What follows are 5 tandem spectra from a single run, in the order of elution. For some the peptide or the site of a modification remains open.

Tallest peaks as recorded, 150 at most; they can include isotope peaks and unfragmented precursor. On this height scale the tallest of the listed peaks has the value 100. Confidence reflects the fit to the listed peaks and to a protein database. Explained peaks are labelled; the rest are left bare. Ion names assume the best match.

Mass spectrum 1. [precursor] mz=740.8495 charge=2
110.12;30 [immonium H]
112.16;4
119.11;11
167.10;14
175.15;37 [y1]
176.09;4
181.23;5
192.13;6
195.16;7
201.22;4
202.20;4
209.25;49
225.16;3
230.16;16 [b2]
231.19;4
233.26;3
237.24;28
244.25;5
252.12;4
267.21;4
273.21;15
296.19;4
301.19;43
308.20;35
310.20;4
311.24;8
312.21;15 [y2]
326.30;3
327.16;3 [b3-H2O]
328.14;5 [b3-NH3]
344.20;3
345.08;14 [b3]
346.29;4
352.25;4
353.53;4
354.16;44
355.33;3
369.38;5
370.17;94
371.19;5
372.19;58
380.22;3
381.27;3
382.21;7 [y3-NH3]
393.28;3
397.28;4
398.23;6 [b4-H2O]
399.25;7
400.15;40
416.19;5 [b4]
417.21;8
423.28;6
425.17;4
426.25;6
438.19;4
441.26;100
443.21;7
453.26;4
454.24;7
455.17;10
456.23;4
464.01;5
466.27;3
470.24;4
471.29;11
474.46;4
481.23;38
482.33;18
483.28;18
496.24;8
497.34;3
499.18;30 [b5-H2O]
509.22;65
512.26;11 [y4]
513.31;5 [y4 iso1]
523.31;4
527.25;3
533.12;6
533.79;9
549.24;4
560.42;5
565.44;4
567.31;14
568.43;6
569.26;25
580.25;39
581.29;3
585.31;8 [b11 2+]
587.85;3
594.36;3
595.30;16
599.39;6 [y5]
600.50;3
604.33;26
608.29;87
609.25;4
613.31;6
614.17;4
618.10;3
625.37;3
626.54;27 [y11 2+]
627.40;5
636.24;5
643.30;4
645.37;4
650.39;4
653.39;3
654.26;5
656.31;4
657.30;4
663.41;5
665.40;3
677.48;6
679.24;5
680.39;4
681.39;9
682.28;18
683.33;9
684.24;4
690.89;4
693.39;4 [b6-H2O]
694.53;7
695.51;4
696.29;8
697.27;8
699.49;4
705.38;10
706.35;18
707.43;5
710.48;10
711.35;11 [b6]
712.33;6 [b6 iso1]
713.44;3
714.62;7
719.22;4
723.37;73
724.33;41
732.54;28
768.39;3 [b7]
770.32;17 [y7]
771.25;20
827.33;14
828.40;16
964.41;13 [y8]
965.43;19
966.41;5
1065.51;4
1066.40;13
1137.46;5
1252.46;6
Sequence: TQDATH(cam)GNSLSHR 40%; or TQDATHGNSLSH(cam)R 10%
The site of the modification is ambiguous.
Observed mass: 1479.684 Da

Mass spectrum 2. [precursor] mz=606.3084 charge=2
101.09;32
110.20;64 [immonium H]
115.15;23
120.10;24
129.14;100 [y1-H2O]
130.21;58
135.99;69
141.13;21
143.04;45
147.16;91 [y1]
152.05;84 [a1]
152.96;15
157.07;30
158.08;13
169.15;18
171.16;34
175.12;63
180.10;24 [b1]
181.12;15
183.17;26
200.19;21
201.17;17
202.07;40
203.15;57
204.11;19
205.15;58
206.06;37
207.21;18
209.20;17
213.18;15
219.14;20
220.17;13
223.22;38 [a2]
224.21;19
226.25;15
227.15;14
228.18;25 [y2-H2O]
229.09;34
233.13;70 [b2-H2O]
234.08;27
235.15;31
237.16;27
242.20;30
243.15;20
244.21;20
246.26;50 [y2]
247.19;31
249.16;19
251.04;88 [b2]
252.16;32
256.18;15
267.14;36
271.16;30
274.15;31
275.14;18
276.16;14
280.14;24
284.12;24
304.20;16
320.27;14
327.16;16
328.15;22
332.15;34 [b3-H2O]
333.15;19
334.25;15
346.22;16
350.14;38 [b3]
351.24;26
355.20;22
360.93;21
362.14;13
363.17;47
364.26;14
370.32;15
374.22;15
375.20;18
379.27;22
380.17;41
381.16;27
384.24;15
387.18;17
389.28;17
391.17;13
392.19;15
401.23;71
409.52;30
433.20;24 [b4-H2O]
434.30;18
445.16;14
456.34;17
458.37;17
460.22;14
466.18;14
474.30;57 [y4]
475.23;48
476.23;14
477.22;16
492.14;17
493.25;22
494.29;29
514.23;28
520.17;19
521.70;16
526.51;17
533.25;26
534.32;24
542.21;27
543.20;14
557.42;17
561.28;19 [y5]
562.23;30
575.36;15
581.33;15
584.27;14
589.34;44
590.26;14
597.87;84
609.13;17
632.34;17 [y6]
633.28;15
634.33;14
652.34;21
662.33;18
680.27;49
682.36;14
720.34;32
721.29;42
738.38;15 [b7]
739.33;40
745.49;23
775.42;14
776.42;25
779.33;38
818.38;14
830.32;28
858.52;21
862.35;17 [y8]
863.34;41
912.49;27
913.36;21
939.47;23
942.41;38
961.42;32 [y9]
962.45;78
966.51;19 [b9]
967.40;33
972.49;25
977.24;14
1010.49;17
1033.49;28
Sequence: (ac)-HAVTEASPMVK 70%
Observed mass: 1210.602 Da

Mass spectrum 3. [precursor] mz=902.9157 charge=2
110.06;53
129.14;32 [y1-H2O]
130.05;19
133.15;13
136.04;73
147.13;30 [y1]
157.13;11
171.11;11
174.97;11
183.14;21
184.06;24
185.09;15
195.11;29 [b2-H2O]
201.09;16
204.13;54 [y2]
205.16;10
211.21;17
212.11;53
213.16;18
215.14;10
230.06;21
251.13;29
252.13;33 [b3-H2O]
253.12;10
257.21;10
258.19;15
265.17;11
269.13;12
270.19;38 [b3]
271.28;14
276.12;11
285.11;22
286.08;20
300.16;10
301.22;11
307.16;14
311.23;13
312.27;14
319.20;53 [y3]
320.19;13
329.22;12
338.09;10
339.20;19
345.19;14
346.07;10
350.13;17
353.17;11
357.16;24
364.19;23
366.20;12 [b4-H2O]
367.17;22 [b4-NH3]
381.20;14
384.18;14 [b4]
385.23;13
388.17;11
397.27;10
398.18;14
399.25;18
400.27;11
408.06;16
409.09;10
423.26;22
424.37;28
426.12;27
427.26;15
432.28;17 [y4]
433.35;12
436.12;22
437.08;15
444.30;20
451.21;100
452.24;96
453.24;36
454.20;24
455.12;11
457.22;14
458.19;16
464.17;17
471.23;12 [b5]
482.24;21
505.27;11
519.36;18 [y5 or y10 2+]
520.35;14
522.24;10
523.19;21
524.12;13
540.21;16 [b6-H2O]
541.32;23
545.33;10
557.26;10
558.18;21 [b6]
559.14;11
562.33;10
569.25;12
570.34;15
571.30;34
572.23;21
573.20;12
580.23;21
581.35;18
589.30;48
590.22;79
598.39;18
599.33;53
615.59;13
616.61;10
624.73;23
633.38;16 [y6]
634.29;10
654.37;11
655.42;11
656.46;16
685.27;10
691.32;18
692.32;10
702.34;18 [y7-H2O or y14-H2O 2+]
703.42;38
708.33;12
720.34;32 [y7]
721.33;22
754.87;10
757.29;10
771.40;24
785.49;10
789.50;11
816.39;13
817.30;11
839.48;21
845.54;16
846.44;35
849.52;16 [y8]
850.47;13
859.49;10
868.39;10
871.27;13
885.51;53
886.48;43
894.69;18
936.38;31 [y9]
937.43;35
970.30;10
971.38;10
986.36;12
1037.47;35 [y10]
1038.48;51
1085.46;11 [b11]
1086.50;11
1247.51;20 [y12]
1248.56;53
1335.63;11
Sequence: N(deam)PGNSSPITSESNSIDGK 70%; or NPGN(deam)SSPITSESNSIDGK 25%
The site of the modification is ambiguous.
Observed mass: 1803.817 Da

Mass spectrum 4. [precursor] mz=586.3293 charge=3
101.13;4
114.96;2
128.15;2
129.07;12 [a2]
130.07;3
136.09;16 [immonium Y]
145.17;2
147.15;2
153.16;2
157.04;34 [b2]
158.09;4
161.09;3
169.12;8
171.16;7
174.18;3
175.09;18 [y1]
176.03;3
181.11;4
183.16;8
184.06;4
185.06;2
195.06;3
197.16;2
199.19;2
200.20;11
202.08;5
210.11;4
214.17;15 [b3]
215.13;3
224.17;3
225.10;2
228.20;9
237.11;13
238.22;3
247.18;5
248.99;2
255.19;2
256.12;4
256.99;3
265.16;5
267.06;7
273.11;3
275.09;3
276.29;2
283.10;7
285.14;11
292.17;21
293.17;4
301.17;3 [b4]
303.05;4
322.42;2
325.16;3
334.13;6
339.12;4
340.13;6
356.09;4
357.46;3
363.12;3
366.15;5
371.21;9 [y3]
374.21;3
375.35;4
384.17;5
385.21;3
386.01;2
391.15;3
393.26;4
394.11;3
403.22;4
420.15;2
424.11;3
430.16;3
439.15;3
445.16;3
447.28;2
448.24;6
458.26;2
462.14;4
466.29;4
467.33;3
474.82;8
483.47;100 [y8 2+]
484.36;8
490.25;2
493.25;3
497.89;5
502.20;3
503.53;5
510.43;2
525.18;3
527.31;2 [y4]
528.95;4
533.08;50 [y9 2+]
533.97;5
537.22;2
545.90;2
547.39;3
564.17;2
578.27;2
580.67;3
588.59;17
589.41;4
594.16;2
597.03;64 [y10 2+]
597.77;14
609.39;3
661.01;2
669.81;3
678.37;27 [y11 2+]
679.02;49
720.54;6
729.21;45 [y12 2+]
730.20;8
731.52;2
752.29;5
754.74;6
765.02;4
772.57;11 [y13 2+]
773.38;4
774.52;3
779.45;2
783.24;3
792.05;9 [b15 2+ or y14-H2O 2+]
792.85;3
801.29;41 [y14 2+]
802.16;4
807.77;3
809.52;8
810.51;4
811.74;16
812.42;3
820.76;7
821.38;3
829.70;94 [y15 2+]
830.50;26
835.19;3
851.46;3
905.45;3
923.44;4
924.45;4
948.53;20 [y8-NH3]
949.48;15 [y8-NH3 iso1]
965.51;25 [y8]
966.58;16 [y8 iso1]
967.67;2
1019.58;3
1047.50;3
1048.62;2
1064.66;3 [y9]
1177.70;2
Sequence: VGGSTYQVPVE(me)VRPVR 85%
Cleavages seen: 11 of 15
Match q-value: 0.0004
Observed mass: 1755.966 Da

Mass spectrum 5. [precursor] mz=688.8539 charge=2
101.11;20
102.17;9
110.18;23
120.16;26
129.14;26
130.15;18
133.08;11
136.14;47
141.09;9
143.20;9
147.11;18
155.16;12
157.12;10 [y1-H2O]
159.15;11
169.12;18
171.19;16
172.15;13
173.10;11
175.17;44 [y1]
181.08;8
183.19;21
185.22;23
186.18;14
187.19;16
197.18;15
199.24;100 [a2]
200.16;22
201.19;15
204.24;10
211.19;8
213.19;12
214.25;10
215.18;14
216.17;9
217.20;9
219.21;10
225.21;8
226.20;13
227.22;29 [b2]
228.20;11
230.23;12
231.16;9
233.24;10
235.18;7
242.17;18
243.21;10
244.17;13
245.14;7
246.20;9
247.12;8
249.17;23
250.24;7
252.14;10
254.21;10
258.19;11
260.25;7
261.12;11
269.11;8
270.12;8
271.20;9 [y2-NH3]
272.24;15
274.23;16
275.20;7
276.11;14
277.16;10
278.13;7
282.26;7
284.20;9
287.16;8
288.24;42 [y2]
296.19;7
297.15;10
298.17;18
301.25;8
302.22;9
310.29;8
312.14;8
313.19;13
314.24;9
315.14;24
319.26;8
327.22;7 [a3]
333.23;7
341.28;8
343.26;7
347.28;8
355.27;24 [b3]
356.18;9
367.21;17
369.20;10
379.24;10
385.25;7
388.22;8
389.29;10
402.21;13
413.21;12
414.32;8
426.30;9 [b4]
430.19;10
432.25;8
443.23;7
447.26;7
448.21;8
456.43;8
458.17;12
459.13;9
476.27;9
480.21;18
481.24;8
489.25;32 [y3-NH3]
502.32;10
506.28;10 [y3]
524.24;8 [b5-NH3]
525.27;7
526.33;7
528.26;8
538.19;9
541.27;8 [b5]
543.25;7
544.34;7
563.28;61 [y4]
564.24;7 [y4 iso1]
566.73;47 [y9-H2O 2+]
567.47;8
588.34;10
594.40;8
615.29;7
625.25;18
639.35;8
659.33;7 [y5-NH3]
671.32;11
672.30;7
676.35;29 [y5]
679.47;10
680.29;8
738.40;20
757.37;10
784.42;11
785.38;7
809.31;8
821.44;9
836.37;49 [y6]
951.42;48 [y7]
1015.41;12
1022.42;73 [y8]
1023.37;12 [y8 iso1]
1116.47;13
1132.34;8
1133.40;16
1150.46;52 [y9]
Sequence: LIQADC(cam)LGW(diox)LR 90%
Cleavages seen: 9 of 10
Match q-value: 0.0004
Observed mass: 1375.693 Da

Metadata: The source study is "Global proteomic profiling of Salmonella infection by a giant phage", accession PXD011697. The sample comes from Salmonella phage SPN3US. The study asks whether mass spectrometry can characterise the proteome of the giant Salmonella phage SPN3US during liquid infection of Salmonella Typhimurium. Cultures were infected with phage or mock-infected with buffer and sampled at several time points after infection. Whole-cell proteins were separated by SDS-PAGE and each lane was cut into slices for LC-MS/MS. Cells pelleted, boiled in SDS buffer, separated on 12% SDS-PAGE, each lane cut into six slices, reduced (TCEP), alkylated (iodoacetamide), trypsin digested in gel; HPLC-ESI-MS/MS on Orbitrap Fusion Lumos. Sample conditions: material: cells; medium: M9CA medium with glucose. Cleavage enzyme: trypsin. Instrument used: Orbitrap Fusion Lumos. Fragment m/z values are accurate only to about 0.5.